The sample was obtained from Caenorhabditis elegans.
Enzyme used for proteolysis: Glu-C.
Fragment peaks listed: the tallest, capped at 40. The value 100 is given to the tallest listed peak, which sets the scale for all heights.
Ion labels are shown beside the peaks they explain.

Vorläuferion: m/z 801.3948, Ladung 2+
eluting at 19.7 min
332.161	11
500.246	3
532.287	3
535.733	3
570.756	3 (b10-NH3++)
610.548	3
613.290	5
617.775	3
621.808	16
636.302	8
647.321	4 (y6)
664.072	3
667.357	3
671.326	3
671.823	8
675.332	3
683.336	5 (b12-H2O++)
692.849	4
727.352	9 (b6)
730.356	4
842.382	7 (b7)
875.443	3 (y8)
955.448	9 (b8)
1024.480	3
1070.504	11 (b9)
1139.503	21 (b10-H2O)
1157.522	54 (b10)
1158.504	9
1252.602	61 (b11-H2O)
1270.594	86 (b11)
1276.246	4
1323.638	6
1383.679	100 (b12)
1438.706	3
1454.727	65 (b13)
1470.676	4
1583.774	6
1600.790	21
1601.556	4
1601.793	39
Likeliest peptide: DNNRNLDLDSIIAE
Probability correct: 0.99
Also possible: n/a
Intensity explained: 71%; Bond coverage: 8 of 13; Observed mass: 1600.775 Da